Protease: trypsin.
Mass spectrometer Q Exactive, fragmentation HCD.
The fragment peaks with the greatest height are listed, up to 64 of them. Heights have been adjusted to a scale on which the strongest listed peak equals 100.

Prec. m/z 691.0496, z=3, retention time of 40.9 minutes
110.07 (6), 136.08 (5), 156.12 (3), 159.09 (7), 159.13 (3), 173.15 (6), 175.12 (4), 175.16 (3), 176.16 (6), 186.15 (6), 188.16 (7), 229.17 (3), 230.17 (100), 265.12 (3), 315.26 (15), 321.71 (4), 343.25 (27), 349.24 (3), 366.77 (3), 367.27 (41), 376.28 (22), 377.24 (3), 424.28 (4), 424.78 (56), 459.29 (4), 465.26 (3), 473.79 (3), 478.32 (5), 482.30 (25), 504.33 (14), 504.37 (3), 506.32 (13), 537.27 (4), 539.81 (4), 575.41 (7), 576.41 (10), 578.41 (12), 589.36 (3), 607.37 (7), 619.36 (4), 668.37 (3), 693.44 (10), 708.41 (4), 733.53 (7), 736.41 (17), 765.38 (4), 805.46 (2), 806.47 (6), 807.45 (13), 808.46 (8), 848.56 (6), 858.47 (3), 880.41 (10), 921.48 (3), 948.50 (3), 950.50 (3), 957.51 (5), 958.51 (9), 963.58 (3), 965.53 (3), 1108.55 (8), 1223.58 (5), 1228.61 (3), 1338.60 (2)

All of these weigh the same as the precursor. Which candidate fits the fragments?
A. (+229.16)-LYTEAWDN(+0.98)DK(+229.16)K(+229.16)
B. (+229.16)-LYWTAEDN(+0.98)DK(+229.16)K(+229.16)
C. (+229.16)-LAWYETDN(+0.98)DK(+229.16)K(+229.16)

A; (+229.16)-LYTEAWDN(+0.98)DK(+229.16)K(+229.16). b and y ions matched in the spectrum: 17 for A, 13 for B and 12 for C.

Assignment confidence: firm
Peak assignments:
376.28: y1 +K(+229.16)
733.53: y2 +K(+229.16)
367.27: y2 2+
848.56: y3 +D
424.78: y3 2+
963.58: y4 +N(+0.98)
482.30: y4 2+
539.81: y5 2+ +D
668.37: y7 2+ +AW
343.25: b1 +(+229.16)-L
506.32: b2 +Y
607.37: b3 +T
736.41: b4 +E
807.45: b5 +A
1108.55: b7 +WD
1223.58: b8 +N(+0.98)
1338.60: b9 +D
473.79: y4-NH3 2+
589.36: b3-H2O
315.26: a1
478.32: a2
708.41: a4
265.12: internal YT
136.08: imm. Y
159.09: imm. W
230.17: cleaved tag